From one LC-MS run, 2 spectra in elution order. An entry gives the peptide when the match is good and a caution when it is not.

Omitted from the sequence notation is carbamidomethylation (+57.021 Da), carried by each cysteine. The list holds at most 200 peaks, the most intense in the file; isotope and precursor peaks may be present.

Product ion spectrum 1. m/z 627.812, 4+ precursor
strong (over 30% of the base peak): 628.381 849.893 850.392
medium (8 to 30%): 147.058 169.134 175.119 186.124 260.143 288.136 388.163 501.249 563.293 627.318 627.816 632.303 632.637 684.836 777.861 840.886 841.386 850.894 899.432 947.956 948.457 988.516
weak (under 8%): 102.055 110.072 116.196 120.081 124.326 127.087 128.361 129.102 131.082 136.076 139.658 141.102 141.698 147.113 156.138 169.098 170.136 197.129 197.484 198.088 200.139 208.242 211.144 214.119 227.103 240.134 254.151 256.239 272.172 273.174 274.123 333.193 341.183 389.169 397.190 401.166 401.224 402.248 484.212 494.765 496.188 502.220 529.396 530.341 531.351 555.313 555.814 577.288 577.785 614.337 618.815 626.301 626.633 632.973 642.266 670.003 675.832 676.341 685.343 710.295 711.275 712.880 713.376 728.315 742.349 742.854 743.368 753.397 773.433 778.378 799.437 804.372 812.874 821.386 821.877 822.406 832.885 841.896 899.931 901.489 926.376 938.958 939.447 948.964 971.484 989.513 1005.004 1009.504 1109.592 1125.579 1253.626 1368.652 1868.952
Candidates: {"[+43.0058]-NVMLLPVGSADDGAHSQNEKLNR": "40%", "another sequence or form": "60%"}
Explained peaks: 102.055 -> imm E | 110.072 -> imm H | 169.134 -> int. PV-CO | 170.136 -> int. PV-CO iso1 | 175.119 -> y1 | 197.129 -> int. PV | 211.144 -> int. LP | 254.151 -> int. PVG | 341.183 -> int. PVGS | 388.163 -> b3 | 389.169 -> b3 iso1 | 402.248 -> y3 | 494.765 -> y8^2 | 501.249 -> b4 | 530.341 -> y4 | 563.293 -> y9^2 | 614.337 -> b5 | 618.815 -> y11-NH3^2 | 627.816 -> precursor^4 | 632.303 -> y18^3 | 632.637 -> y18^3 iso1 | 632.973 -> y18^3 iso2 | 670.003 -> y19^3 | 675.832 -> y12-H2O^2 | 684.836 -> y12^2 | 685.343 -> y12^2 iso1 | 742.349 -> y13^2 | 742.854 -> y13^2 iso1 | 773.433 -> y6 | 777.861 -> y14^2 | 804.372 -> b16^2 | 812.874 -> y15-NH3^2 | 821.386 -> y15^2 | 840.886 -> y16-H2O^2 | 841.386 -> y16-H2O^2 iso1 | 849.893 -> y16^2 | 850.392 -> y16^2 iso1 | 850.894 -> y16^2 iso2 | 899.432 -> y17^2 | 899.931 -> y17^2 iso1 | 901.489 -> y7 | 938.958 -> y18-H2O^2 | 939.447 -> y18-NH3^2 | 947.956 -> y18^2 | 948.457 -> y18^2 iso1 | 948.964 -> y18^2 iso2 | 971.484 -> y8-NH3 | 988.516 -> y8 | 989.513 -> y8 iso1 | 1125.579 -> y9 | 1253.626 -> y11 | 1368.652 -> y12

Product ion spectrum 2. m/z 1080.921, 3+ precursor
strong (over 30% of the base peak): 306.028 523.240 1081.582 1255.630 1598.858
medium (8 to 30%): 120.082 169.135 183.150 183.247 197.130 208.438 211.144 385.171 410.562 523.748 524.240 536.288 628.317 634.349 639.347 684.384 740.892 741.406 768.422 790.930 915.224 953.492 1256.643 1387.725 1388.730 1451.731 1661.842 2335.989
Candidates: {"KYAHLVDVGQVGVNVPIPVPLPM[+15.9949]FSFTGSR": "40%", "another sequence or form": "60%"}
Explained peaks: 120.082 -> imm F | 523.240 -> y9^2 | 628.317 -> y11^2 | 634.349 -> b12^2 | 740.892 -> b14^2 | 1255.630 -> y11 | 1256.643 -> y11 iso1 | 1387.725 -> y13-CH4SO | 1388.730 -> y13-CH4SO iso1 | 1451.731 -> y13 | 1661.842 -> y15

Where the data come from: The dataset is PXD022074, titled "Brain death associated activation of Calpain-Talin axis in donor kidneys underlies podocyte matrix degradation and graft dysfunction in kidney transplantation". The analysed material came from Homo sapiens. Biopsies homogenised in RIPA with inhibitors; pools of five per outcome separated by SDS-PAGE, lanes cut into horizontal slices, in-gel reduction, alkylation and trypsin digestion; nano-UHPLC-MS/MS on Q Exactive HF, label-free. Experimental condition: run type: fraction series; material: kidney cortex biopsy, pooled; fraction: gel slice 13. Cleaved with trypsin. Source instrument: Q Exactive HF.